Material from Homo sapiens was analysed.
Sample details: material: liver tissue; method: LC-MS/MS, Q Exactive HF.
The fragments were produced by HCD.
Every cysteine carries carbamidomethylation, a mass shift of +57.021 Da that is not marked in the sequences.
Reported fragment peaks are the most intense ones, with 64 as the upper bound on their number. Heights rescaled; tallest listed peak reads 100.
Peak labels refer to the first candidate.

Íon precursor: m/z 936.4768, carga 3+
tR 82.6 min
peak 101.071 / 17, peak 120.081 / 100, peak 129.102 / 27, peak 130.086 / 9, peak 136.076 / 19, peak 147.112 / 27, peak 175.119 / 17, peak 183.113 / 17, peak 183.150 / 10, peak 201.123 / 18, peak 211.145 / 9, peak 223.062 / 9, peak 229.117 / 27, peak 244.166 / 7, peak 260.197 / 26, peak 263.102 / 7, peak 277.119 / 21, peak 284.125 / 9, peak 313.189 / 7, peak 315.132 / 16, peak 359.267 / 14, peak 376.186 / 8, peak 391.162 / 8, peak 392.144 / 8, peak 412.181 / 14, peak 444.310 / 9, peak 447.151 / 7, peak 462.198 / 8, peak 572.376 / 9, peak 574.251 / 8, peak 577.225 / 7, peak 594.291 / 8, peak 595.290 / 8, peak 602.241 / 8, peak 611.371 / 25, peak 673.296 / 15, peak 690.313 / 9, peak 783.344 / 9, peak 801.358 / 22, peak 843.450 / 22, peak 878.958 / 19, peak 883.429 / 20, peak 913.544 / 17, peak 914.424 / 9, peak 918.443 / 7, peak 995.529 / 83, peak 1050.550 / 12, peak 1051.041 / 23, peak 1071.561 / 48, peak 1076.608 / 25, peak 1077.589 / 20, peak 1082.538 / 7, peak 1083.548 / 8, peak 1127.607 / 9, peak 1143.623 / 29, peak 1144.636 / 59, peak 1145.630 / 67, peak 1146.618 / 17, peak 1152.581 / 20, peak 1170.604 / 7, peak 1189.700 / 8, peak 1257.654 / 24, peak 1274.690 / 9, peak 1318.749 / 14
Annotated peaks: 147.112 is y1, 260.197 is y2, 359.267 is y3, 572.376 is y5, 913.544 is y8, 1076.608 is y9, 1189.700 is y10, 1318.749 is y11, 995.529 is y17(2+), 229.117 is b2, 376.186 is b3, 690.313 is b6, 129.102 is y1-H2O, 130.086 is y1-NH3, 1050.550 is y18-H2O(2+), 1051.041 is y18-NH3(2+), 602.241 is b5-NH3, 801.358 is b14-NH3(2+), 201.123 is a2, 263.102 is internal-DF, 277.119 is internal-FE, 313.189 is internal-VNV, 315.132 is internal-ENA, 391.162 is internal-FEN, 392.144 is internal-DFE, 462.198 is internal-FENA, 101.071 is immonium Q, 120.081 is immonium F, 136.076 is immonium Y
Likeliest peptide: LDFENAQPTESEKEIYNQVNVVLK
Probability correct: 0.99
Formula: C124H195N31O43 | Calculated monoisotopic mass: 2806.4025 Da | Cleavages seen: 12 of 23 | Organism: Homo sapiens | Order taken from the database: L1-D2, E4-A6, P8-K13, N17-V19, N20-V21